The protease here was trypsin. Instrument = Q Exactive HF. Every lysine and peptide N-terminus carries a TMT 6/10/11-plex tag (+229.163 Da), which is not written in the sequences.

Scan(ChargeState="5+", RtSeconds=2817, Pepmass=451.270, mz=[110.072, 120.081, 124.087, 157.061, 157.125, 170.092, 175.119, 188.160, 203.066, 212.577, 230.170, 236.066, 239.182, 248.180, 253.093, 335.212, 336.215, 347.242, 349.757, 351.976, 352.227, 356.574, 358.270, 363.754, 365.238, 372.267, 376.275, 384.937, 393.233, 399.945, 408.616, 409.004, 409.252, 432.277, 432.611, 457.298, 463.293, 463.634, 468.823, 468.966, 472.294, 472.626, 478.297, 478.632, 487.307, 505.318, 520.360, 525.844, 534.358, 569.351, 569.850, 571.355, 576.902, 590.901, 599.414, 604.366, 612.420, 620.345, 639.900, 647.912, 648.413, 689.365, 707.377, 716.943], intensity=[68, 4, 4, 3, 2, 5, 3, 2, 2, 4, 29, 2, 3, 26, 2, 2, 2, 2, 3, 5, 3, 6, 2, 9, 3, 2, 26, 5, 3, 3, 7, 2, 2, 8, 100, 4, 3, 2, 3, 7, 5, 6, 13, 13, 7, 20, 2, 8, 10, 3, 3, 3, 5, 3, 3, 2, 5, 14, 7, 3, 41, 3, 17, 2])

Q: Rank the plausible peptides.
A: RKPLNIDHLSDEK
ID confidence: 0.99

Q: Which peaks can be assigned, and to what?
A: 110.072 immonium H; 203.066 int(SD); 230.170 intact tag; 253.093 int(DH); 356.574 b5³⁺; 363.754 b2-NH3²⁺; 372.267 b2²⁺; 376.275 y1; 432.611 b7³⁺; 468.823 b4-NH3²⁺; 478.297 b8³⁺; 478.632 b8³⁺ isotope; 487.307 y2-H2O; 505.318 y2; 525.844 b5-NH3²⁺; 534.358 b5²⁺; 590.901 b6²⁺; 620.345 y3; 639.900 b7-NH3²⁺; 648.413 b7²⁺; 689.365 y4-H2O; 707.377 y4; 716.943 b8²⁺